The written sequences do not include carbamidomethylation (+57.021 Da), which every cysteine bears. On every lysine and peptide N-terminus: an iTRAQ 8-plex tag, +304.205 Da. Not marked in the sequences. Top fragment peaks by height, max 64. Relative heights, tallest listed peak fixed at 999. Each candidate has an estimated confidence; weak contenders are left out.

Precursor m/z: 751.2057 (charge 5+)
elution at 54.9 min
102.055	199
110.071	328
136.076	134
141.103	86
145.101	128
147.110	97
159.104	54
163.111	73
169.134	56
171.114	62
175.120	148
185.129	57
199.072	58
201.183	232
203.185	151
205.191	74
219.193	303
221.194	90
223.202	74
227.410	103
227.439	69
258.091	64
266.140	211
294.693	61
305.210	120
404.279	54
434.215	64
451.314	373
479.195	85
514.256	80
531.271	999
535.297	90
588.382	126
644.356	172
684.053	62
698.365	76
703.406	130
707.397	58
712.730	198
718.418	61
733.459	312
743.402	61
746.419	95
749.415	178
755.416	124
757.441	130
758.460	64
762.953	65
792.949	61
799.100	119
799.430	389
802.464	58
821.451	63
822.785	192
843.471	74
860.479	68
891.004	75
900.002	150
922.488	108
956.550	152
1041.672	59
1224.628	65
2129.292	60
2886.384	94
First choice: TEYPEKEVTLIHSQMALADTELLPCVR (90%)
Mods: only the fixed ones; Calculated mass: 3750.9786 Da; Mass error: +3.6 ppm; Share of listed intensity explained: 52%; Cleavages seen: 19 of 26; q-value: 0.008
Annotated peaks:
- 102.055: immonium E
- 110.071: immonium H
- 136.076: immonium Y
- 175.120: y(1)
- 185.129: int(AL)
- 258.091: int(PC)
- 266.140: y(4)^2+
- 434.215: y(3)
- 531.271: y(4)
- 535.297: b(2)
- 644.356: y(5)
- 698.365: b(3)
- 712.730: b(13)^3+
- 743.402: b(7)^2+
- 755.416: b(14)^3+
- 757.441: y(6)
- 792.949: b(8)^2+
- 799.100: b(15)^3+
- 799.430: y(21)^3+
- 822.785: b(16)^3+
- 843.471: b(9)^2+
- 860.479: b(17)^3+
- 891.004: b(10)-18^2+
- 900.002: b(10)^2+
- 922.488: b(19)^3+
- 956.550: b(11)^2+

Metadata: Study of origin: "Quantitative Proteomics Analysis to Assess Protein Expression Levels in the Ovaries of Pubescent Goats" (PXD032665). Sample from Capra hircus. Sample conditions: strain: Anhui white goat; material: ovary; itraq mix: prepubertal and pubertal ovaries. Proteins were digested with trypsin. The measurements were made on Q Exactive HF.